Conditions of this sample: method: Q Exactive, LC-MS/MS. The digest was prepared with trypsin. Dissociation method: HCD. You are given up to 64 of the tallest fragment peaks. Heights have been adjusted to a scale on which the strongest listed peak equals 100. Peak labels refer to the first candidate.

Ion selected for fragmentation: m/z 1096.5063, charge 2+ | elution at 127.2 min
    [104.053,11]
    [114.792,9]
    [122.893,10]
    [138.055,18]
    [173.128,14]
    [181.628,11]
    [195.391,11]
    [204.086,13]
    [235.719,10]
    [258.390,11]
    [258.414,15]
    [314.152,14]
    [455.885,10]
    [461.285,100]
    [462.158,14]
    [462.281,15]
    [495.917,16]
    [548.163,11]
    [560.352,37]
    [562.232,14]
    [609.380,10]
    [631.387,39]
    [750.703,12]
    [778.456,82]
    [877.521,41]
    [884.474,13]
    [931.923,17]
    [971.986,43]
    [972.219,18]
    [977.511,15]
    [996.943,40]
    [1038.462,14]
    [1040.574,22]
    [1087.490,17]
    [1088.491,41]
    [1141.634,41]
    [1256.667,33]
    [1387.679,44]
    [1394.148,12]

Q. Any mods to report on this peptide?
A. No, none.

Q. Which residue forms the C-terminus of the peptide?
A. Lysine, symbol K.

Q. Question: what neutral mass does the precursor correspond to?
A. In daltons, 2190.998, from (m/z − 1.00728) × 2.

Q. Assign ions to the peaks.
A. 104.053 -> M immonium; 173.128 -> a2; 314.152 -> b3-H2O; 461.285 -> y4; 560.352 -> y5; 631.387 -> y6; 778.456 -> y7; 877.521 -> y8; 1038.462 -> y18-NH3²⁺; 1040.574 -> y9; 1087.490 -> p-H2O²⁺; 1141.634 -> y10; 1256.667 -> y11; 1387.679 -> y12

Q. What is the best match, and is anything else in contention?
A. VTMNDEDMDTYVFAVGTRK (99%)

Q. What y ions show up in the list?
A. y4, y5, y6, y7, y8, y9, y10, y11 and y12.

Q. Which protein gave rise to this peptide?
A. PAT complex subunit CCDC47 (CCDC47, Q96A33), residues 249 to 267.

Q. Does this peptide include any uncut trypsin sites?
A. 1, on the C-terminal side of R18.

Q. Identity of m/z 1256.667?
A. Ion: y11. m/z: 1256.667. Corresponds to the last 11 residues (DTYVFAVGTRK), charge 1+.